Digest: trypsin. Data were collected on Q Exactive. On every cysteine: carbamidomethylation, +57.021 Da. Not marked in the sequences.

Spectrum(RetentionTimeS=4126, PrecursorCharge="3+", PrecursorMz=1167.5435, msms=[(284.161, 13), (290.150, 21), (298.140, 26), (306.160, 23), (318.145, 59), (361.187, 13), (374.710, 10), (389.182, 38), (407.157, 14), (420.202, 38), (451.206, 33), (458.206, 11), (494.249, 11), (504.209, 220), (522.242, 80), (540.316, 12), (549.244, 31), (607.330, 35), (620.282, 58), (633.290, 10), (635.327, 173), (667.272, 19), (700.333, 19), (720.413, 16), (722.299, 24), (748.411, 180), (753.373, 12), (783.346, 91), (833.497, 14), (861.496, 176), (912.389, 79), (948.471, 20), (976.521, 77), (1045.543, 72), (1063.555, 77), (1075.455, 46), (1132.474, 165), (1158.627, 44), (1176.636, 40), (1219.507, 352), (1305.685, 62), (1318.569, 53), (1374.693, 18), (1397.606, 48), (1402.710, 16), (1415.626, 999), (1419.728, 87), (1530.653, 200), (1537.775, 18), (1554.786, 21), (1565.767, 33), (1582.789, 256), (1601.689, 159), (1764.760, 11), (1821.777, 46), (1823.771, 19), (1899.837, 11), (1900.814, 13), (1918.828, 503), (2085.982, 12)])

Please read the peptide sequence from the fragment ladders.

The neutral mass is 3499.609 Da for the 3+ precursor at m/z 1167.5435.

y ladder (C-terminus first), start = water + proton (19.018):
y2 306.160: +287.142 = a gap (could be M + R, or T + W, in either order)
y3 420.202: +114.042 = N
y4 549.244: +129.042 = E
y5 620.282: +71.038 = A
y6 783.346: +163.064 = Y
y7 912.389: +129.043 = E
y8 1075.455: +163.066 = Y
y9 1132.474: +57.019 = G
y10 1219.507: +87.033 = S
y11 1318.569: +99.062 = V
y12 1415.626: +97.057 = P
y13 1530.653: +115.027 = D
y14 1601.689: +71.036 = A
y15 1764.760: +163.071 = Y
y16 1821.777: +57.017 = G
y17 1918.828: +97.051 = P
End of the y ladder to MH+: 1581.79 = unidentified residues

Series: b; read from: N-terminus; start: a proton (1.007):
b 451.206: +450.199 = unidentified residues
b 522.242: +71.036 = A
b 635.327: +113.085 = L/I
b 748.411: +113.084 = L/I
b 861.496: +113.085 = L/I
b 976.521: +115.025 = D
b 1063.555: +87.034 = S
b 1176.636: +113.081 = L/I
b 1305.685: +129.049 = E
b 1419.728: +114.043 = N
b 1582.789: +163.061 = Y
b 2085.982: +503.193 = unidentified residues

Together the steps give <gap 450.199>ALLLDSLENYPGYADPVSGYEYAEN<gap 287.142>, with each open stretch written as its mass. Any L could be I.

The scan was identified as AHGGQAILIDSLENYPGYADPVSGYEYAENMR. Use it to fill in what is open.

450.199 = AHGGQ (calculated 450.198)
287.142 = MR (calculated 287.142)
Total: 3499.599 Da calculated, 3499.609 Da from the precursor.

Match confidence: 0.99
Labelled peaks:
306.160,y2
420.202,y3
549.244,y4
620.282,y5
783.346,y6
912.389,y7
1075.455,y8
1132.474,y9
1219.507,y10
1318.569,y11
1415.626,y12
1530.653,y13
1601.689,y14
1764.760,y15
1821.777,y16
1918.828,y17
451.206,b5
522.242,b6
635.327,b7
748.411,b8
374.710,b8++
861.496,b9
976.521,b10
1063.555,b11
1176.636,b12
1305.685,b13
1419.728,b14
1582.789,b15
2085.982,b20
1397.606,y12-H2O
1900.814,y17-H2O
1045.543,b11-H2O
1158.627,b12-H2O
1402.710,b14-NH3
1565.767,b15-NH3
494.249,a6
607.330,a7
720.413,a8
833.497,a9
1554.786,a15
284.161,PVS internal
318.145,YPG internal
389.182,PGYA internal
407.157,ENY internal
504.209,ENYP internal
633.290,PVSGYE internal